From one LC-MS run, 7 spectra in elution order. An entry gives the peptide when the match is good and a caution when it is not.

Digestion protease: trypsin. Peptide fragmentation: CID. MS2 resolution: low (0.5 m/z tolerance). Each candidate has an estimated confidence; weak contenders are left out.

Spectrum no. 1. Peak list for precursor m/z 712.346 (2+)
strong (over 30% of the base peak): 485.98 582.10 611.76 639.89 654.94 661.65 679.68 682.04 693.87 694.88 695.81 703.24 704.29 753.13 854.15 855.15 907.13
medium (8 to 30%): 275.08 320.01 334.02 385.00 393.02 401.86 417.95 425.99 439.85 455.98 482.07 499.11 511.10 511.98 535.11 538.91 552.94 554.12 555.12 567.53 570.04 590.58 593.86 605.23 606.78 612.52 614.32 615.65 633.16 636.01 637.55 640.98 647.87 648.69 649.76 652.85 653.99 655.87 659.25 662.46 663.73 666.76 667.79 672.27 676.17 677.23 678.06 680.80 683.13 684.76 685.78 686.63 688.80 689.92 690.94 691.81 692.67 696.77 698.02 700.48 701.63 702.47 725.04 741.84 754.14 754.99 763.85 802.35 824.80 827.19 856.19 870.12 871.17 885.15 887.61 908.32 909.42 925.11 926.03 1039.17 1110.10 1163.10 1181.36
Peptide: LEAANATAQSYER
Posterior probability: 99%
Theoretical neutral mass: 1422.6739 Da | Residues whose order the peaks leave open: L1-E2, S10-R13
Matched peaks: 385.00 is b4, 482.07 is b5-NH3, 499.11 is b5, 554.12 is y4, 555.12 is y4+i, 570.04 is b6, 682.04 is y5, 683.13 is y5+i, 703.24 is parent-H2O²⁺, 753.13 is y6, 754.14 is y6+i, 854.15 is y7, 870.12 is b9, 925.11 is y8, 926.03 is y8+i, 1039.17 is y9, 1181.36 is y11

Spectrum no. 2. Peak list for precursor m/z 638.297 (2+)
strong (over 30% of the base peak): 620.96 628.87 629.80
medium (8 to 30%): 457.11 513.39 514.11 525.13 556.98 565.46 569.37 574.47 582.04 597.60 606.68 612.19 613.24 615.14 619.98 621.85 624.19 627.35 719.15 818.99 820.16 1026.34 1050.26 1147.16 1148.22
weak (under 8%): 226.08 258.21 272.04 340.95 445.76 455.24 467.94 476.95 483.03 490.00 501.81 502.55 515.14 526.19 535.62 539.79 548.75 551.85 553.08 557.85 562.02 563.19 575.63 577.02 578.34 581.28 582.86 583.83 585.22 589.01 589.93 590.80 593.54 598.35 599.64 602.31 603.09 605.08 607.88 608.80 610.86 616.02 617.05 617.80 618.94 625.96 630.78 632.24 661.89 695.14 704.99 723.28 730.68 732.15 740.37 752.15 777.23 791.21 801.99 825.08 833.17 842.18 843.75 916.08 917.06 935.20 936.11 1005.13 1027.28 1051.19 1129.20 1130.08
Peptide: KPDTDFDFYK
Posterior probability: 80%
Matched peaks: 226.08 is b2, 340.95 is b3, 457.11 is y3, 556.98 is b5, 557.85 is b5+i, 628.87 is parent-H2O²⁺, 719.15 is y5, 818.99 is b7, 935.20 is y7, 1050.26 is y8, 1051.19 is y8+i, 1147.16 is y9, 1148.22 is y9+i

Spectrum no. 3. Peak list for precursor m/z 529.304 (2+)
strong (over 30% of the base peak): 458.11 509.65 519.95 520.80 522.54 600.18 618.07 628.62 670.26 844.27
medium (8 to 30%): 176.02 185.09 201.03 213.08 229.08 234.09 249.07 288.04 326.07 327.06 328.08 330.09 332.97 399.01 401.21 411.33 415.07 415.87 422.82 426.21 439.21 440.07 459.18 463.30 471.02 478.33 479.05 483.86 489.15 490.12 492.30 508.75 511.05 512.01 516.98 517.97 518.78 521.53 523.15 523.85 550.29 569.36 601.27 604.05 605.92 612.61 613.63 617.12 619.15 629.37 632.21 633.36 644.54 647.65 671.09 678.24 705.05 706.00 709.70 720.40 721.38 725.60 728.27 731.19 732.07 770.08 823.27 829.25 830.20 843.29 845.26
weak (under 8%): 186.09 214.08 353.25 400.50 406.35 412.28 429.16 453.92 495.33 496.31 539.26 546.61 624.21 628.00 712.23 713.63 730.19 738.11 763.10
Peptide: DITQAAGLLR
Posterior probability: 85%
Theoretical neutral mass: 1056.5928 Da | Residues whose order the peaks leave open: D1-I2, Q4-G7, L9-R10
Matched peaks: 201.03 is a2, 229.08 is b2, 288.04 is y2, 330.09 is b3, 401.21 is y3, 458.11 is b4 or y4, 519.95 is parent-H2O²⁺, 600.18 is y6 or b6, 728.27 is y7, 829.25 is y8

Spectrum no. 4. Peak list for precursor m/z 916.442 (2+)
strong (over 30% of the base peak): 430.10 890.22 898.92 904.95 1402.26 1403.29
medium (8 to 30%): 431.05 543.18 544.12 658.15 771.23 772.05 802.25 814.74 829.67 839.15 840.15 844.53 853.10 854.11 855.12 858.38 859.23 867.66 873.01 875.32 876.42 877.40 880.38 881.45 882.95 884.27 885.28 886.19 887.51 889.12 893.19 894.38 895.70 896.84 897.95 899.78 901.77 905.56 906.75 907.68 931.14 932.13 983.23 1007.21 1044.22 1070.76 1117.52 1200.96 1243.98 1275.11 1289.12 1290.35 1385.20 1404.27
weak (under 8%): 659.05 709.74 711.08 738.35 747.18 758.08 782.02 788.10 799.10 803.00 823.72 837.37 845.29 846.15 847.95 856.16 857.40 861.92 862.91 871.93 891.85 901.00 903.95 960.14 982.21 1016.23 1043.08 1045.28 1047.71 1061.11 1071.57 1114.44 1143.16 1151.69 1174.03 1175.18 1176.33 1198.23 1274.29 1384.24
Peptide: VEESLDDLC[+57.0215]LDIPSAR
Posterior probability: 99%
Theoretical neutral mass: 1830.8669 Da | Residues whose order the peaks leave open: V1-E2, E3-L5, P13-R16
Matched peaks: 430.10 is y4, 431.05 is y4+i, 543.18 is y5, 544.12 is y5+i, 658.15 is y6, 659.05 is y6+i, 771.23 is y7, 788.10 is b7, 802.25 is y14²⁺, 931.14 is y8, 932.13 is y8+i, 1043.08 is b9-H2O, 1044.22 is y9, 1045.28 is y9+i, 1061.11 is b9, 1274.29 is y11, 1402.26 is b12, 1403.29 is b12+i

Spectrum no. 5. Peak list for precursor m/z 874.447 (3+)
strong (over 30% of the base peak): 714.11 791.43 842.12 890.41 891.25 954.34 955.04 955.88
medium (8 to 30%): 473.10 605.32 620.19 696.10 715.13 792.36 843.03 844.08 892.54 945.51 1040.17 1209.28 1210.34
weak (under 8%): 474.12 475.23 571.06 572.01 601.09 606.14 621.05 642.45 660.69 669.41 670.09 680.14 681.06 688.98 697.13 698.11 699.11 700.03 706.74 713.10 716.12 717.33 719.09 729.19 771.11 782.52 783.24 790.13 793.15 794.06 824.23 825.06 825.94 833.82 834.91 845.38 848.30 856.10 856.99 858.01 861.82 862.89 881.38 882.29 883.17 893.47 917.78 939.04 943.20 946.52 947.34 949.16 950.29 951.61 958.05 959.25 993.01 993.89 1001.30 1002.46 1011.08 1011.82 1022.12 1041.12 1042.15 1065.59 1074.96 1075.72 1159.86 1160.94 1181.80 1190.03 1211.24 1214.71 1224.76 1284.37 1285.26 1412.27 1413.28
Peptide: IETQEIQPTPFQPYTEVFGIQR
Posterior probability: 99%
Theoretical neutral mass: 2620.3173 Da | Residues whose order the peaks leave open: I1-E5, P8-T9, P10-F11, P13-Y14, T15-E16, G19-R22
Matched peaks: 473.10 is y4, 474.12 is y4+i, 601.09 is b5, 605.32 is y10²⁺, 620.19 is y5, 621.05 is y5+i, 696.10 is b6-H2O, 714.11 is b6, 715.13 is b6+i, 719.09 is y6, 791.43 is y13²⁺, 824.23 is b7-H2O, 842.12 is b7 or y14²⁺, 890.41 is y15²⁺, 945.51 is y16-H2O²⁺, 949.16 is y8, 954.34 is y16²⁺, 1040.17 is b9, 1041.12 is b9+i, 1209.28 is y10, 1210.34 is y10+i, 1284.37 is b11

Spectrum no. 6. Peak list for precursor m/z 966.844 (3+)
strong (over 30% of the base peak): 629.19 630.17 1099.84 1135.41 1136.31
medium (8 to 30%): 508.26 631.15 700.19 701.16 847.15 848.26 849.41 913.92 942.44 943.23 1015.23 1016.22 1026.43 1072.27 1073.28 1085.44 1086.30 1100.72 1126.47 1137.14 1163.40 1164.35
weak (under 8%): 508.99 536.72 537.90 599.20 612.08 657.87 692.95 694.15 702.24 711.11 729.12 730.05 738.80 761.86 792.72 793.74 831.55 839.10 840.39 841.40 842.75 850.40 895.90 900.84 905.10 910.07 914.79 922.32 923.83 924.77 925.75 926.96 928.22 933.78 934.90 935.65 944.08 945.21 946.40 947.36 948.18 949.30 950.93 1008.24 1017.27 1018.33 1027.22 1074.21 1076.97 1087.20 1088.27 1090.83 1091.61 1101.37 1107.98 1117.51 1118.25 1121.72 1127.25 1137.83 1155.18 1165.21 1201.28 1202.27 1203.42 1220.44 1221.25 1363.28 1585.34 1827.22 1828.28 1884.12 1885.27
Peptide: STSALLGVPLGHNSSYLEGPAFAPPFIR
Posterior probability: 90%
Theoretical neutral mass: 2897.5076 Da | Residues whose order the peaks leave open: S1-L6, G7-V8, P9-Y16, P20-A21, P24-R28
Matched peaks: 508.26 is y9²⁺, 629.19 is y5, 700.19 is y6, 701.16 is y6+i, 729.12 is b8, 730.05 is b8+i, 792.72 is b16²⁺, 847.15 is y7, 849.41 is b17²⁺, 913.92 is b18²⁺, 942.44 is b19²⁺, 1015.23 is y9, 1026.43 is b21²⁺, 1072.27 is y10, 1085.44 is y20²⁺, 1099.84 is b22²⁺, 1126.47 is b23-H2O²⁺ or y21-NH3²⁺, 1135.41 is b23²⁺ or y21²⁺, 1163.40 is y22²⁺, 1201.28 is y11, 1202.27 is y11+i

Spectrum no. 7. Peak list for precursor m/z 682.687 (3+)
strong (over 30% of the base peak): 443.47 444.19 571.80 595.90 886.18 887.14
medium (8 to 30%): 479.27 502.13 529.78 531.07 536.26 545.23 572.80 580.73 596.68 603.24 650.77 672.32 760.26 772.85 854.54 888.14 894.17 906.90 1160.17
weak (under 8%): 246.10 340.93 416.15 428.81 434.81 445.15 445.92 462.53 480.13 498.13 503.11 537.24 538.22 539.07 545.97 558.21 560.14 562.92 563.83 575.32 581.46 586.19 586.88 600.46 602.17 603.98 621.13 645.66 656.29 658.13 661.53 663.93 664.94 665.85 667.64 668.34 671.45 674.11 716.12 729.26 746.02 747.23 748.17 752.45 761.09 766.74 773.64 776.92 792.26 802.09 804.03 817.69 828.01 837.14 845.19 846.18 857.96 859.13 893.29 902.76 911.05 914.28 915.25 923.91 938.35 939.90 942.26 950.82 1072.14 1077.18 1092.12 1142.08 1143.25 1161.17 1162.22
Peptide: AFNLNWEITAPWTGAQVK
Posterior probability: 99%
Theoretical neutral mass: 2045.0371 Da | Residues whose order the peaks leave open: A1-N5, E7-I8, P11-W12, G14-Q16, V17-K18
Matched peaks: 246.10 is y2, 444.19 is y8²⁺, 479.27 is y9²⁺, 502.13 is y5, 529.78 is y10²⁺, 536.26 is b9-H2O²⁺, 545.23 is b9²⁺, 560.14 is b5, 571.80 is b10-H2O²⁺, 580.73 is b10²⁺, 603.24 is y6, 650.77 is y12²⁺, 772.85 is b13²⁺, 886.18 is y8, 887.14 is y8+i, 1160.17 is b10, 1161.17 is b10+i